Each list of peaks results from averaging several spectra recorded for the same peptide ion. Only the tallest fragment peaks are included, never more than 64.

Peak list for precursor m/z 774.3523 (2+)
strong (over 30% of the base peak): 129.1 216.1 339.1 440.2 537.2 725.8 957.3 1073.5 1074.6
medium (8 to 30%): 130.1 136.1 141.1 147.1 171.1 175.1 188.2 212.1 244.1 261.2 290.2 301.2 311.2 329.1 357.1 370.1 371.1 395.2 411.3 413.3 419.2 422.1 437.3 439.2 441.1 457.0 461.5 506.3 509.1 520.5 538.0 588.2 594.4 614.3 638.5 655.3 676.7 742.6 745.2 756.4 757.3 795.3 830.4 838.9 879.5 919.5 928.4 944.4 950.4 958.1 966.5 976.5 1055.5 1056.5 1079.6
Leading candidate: QSGTTPGYSYSSANK (prob. 0.99)
Mods: none; Elemental formula: C65H98N18O26; Order taken from the database: Q1-S2, S12-A13
Peak assignments:
1073.5,y10
537.2,y10++
1074.6,y10 iso1
216.1,b2
129.1,y1-H2O
357.1,b4-NH3
244.1,y2-NH3
976.5,y9
506.3,y5
147.1,y1
419.2,y4
756.4,y7
136.1,imm. Y
1056.5,y10-NH3
919.5,y8
638.5,y12++
1055.5,y10-H2O
879.5,b9
261.2,y2
188.2,a2
757.3,y7 iso1

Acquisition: The sample was taken from Zea mays. Ions fragmented via HCD. Fragment masses are of low resolution, good to about 0.5 m/z.